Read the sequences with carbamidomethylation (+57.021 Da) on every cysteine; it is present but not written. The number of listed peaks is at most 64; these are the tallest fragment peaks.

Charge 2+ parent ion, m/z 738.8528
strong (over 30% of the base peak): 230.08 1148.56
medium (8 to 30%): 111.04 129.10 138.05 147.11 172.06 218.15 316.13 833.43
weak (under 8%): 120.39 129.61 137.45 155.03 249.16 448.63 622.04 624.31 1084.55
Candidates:
1. DNVPAM(+15.99)SGGVVTDAK 0.90
Chemical formula: C60H101N17O24S
Explained intensity: 74%
Backbone bonds with an ion: 5 of 14
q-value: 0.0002
Neutral mass: 1475.691 Da
Fragment matches: 147.11 is y1+, 218.15 is y2+, 833.43 is y9+, 1148.56 is y12+, 624.31 is y13++, 230.08 is b2+, 129.10 is y1-H2O+, 316.13 is int(PAM(+15.99))

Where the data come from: The analysed material came from Flavobacterium johnsoniae. Sample details: strain: CJ1827 (streptomycin-resistant derivative of ATCC 17061); material: cell lysate; medium: Casitone Yeast Extract (CYE); extract: anti-GFP co-immunoprecipitation after DSSO cross-linking. The enzyme used for digestion was trypsin. Measurements were performed with Q Exactive Plus as the instrument. Multiply charged fragments may be listed at their singly charged m/z, since the data were charge-deconvoluted.